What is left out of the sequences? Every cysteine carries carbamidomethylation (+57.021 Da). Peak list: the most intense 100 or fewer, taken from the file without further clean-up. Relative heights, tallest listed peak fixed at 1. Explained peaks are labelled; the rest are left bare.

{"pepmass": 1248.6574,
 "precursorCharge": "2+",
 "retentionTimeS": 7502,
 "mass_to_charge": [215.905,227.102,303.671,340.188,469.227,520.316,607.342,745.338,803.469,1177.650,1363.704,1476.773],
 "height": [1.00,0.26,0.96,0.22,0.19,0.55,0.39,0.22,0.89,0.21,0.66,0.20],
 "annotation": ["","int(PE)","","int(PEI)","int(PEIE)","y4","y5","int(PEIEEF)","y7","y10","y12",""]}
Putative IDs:
- FKPEIEEFIGEFNLPVSPLYK (90%)
PTMs: none
Chemical formula: C121H178N24O33
Theoretical neutral mass: 2495.2988 Da
Error: +0.6 ppm
Backbone bonds with an ion: 5 of 20
Protein: Aminoacyltransferase (IGS65_004440, A0AAX1K6G2)
Location: 368-388
Protein's organism: Streptococcus mutans
Stretches of unproven order: F1-I9, G10-E11, F12-L14, P15-V16, P18-K21

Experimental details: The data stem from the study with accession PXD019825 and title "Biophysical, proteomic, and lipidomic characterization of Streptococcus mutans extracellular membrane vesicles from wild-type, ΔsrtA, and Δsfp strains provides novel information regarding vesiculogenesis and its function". Sample: Streptococcus mutans serotype C. Conditions of this sample: material: cytoplasmic membrane; medium: Terleckyj defined medium; genotype: wild type. Digestion: trypsin. The spectra were recorded on Q Exactive HF.